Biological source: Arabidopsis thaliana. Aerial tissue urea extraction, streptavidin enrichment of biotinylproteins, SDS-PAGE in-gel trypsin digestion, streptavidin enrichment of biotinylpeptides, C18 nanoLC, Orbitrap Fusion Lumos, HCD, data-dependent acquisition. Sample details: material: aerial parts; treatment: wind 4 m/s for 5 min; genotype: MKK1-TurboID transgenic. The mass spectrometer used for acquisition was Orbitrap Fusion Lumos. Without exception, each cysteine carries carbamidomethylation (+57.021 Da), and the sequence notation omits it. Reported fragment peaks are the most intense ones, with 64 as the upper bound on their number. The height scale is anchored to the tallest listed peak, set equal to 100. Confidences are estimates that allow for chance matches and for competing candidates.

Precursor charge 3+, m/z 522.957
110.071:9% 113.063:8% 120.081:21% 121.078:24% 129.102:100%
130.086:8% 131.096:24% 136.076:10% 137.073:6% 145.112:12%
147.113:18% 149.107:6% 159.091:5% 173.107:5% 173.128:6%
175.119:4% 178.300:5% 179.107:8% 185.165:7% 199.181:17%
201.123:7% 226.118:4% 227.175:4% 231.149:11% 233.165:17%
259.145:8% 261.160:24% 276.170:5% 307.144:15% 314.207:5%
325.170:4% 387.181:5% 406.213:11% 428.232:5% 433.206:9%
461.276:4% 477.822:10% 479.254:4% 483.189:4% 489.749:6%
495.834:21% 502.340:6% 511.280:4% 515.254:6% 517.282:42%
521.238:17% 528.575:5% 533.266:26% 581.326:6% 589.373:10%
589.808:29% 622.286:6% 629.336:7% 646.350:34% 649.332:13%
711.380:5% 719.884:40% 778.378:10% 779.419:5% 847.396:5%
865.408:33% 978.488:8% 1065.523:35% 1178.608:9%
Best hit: KFLISLSEKDVCK [99%]
Formula: C70H119N17O21S; Calculated monoisotopic mass: 1565.8487 Da; Matched intensity: 72%; Bond coverage: 12 of 12; Measured neutral mass: 1565.849 Da
Annotation: y1-H2O = 129.102, parent-NH3^3 = 517.282, y12^2 = 719.884, y9 = 1065.523, y11^2 = 646.350, y7 = 865.408, y10^2 = 589.808, y9^2 = 533.266, int. FL = 261.160, Imm-F = 120.081, y1 = 147.113, int. LI-CO = 199.181, y4 = 521.238, int. FL-CO = 233.165, y2 = 307.144, y5 = 649.332, y3 = 406.213, y6 = 778.378, b5 = 589.373, y10 = 1178.608, y7^2 = 433.206, b2-NH3 = 259.145, y8 = 978.488, y1-NH3 = 130.086, int. IS = 201.123, int. IS-CO = 173.128, b4 = 502.340, b10^2 = 581.326, y8^2 = 489.749, y7-H2O = 847.396, b2 = 276.170, int. LIS = 314.207, int. LI = 227.175, y5^2 = 325.170, int. FLIS = 461.276